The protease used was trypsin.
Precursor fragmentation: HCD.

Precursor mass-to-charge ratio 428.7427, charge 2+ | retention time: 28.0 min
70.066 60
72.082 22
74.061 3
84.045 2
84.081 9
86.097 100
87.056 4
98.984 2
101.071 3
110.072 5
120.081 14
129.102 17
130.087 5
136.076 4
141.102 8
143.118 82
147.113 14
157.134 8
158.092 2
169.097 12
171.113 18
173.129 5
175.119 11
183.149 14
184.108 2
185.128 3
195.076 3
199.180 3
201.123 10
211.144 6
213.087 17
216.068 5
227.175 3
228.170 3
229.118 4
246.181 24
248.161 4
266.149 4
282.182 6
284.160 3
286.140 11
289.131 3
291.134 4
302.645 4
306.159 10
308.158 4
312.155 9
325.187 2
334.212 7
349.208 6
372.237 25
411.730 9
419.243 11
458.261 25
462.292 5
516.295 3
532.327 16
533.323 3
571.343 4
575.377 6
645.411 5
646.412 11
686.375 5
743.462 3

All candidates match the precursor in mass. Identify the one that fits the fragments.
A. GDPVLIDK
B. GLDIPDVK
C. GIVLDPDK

B, i.e. GLDIPDVK. Matched b and y ions stand at 1 for A, 7 for B and 3 for C.

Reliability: 99%
Peak annotations:
immonium P 70.066
immonium V 72.082
immonium K-NH3 84.081
immonium L/I 86.097
y1-H2O 129.102
y1-NH3 130.087
a2 143.118
y1 147.113
b2 171.113
int(LD-CO) 201.123
int(PD) 213.087
y2-H2O 228.170
int(LD) 229.118
y2 246.181
b3 286.140
int(PDV) 312.155
y4 458.261
y5 571.343
y6 686.375
Likely co-fragmented peptide: LPAILTTK, 2+, precursor 428.78. Ions: b2 211.144, y2 248.161, b3 282.182, y3 349.208, y4 462.292, y5 575.377, y6 646.412, y7 743.462